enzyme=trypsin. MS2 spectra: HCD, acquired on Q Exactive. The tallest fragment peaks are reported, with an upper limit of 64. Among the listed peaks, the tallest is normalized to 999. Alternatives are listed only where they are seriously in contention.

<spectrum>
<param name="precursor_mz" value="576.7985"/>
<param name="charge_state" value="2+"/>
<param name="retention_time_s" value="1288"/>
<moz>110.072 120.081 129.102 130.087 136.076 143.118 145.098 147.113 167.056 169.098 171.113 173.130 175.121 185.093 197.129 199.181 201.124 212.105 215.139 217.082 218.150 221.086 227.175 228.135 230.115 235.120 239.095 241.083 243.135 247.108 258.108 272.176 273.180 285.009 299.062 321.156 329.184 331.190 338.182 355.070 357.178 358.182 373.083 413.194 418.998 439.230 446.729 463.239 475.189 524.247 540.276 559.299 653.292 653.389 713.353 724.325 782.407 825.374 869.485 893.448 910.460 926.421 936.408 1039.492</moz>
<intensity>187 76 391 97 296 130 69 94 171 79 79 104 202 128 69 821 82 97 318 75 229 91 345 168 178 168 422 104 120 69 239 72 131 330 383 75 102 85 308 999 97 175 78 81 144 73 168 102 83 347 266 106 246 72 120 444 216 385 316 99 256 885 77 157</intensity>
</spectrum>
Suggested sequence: LLTTAEGEYR (confidence 0.99)
Formula: C50H81N13O18 | Monoisotopic mass: 1151.5823 Da | Explained intensity: 35% | Bonds covered: 7 of 9 | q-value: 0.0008 | Measured neutral mass: 1151.582 Da | Stretches of unproven order: G7-E8
Marked peaks:
- 175.12: y1+
- 338.18: y2+
- 524.25: y4+
- 653.29: y5+
- 724.33: y6+
- 825.37: y7+
- 413.19: y7++
- 926.42: y8+
- 227.18: b2+
- 321.16: y2-NH3+
- 199.18: a2+
- 258.11: int AEG
- 136.08: imm Y